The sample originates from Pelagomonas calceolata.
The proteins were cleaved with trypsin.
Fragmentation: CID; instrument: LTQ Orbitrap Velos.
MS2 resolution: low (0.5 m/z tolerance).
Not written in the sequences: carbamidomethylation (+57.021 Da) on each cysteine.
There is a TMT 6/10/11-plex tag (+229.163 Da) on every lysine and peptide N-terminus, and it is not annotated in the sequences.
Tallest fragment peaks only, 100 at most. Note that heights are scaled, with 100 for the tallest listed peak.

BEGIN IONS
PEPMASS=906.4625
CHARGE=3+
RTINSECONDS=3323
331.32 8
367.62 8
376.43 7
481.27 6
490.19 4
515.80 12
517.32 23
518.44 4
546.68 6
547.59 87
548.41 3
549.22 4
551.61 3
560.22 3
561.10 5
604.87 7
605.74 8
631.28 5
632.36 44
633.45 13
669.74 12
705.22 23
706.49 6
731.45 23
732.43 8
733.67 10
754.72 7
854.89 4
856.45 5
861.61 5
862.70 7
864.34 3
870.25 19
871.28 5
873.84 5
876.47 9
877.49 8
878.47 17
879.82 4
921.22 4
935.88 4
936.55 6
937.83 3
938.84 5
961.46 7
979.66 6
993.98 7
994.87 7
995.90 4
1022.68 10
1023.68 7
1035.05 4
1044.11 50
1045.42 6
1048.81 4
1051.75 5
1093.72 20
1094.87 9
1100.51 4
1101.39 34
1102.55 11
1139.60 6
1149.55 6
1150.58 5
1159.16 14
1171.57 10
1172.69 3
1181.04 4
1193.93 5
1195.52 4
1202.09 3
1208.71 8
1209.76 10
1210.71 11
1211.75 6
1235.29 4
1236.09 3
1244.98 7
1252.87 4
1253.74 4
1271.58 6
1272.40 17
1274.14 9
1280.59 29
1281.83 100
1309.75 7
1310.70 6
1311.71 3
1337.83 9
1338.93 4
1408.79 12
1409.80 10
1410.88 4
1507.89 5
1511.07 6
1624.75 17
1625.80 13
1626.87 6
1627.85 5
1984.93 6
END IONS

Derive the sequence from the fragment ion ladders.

At charge 3+, a precursor m/z of 906.4625 gives a neutral mass of 2716.366 Da.

y series, reading in from the C-terminus, initial value water plus a proton (19.018):
y1 376.43: +357.41 = K(+229.16)
y2 733.67: +357.24 = K(+229.16)
y3 862.70: +129.03 = E
y4 1022.68: +159.98 = C(+57.02)
y5 1093.72: +71.04 = A
y6 1208.71: +114.99 = D
y7 1337.83: +129.12 = E
y8 1408.79: +70.96 = A
y9 1507.89: +99.10 = V
From the end of the y ladder to the whole peptide (MH+): 1209.48 = residues not identified by this step

b ladder, read from the N-terminal end, beginning with a proton (1.007):
b1 331.32: +330.31 = T with the terminal +229.16
b 517.32: +186.00 = maybe W, or A + D, or E + G, or S + V; order not shown
b 632.36: +115.04 = D
b 731.45: +99.09 = V
b 878.47: +147.02 = F
b 979.66: +101.19 = T
b 1139.60: +159.94 = C(+57.02)
b 1210.71: +71.11 = A
b 1309.75: +99.04 = V
b 1624.75: +315.00 = maybe E + W; order not shown
b 1984.93: +360.18 = residues not identified by this step
Last b ion to MH+ minus water: 714.43 = a gap consistent with K(+229.16) + K(+229.16)

Putting the steps together: T[186.00]DVFTCAVAEDACEKK. This is not a full sequence.

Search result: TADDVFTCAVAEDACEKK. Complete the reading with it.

186.00 Da is AD, whose residues add up to 186.064.
Peptide mass: 2716.366 Da (calculated).

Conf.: near certain
Interpreted peaks:
376.43,y1
733.67,y2
367.62,y2 2+
862.70,y3
1022.68,y4
1093.72,y5
547.59,y5 2+
1208.71,y6
604.87,y6 2+
1337.83,y7
669.74,y7 2+
1408.79,y8
705.22,y8 2+
1507.89,y9
870.25,y11 2+
993.98,y13 2+
1101.39,y15 2+
331.32,b1
517.32,b3
632.36,b4
731.45,b5
878.47,b6
979.66,b7
1139.60,b8
1210.71,b9
1309.75,b10
1624.75,b13
1984.93,b16
1171.57,b17 2+
961.46,b7-H2O
518.44,b3 13C
633.45,b4 13C
732.43,b5 13C
1023.68,y4 13C
1094.87,y5 13C
1211.75,b9 13C
1310.70,b10 13C
1338.93,y7 13C
1409.80,y8 13C
1625.80,b13 13C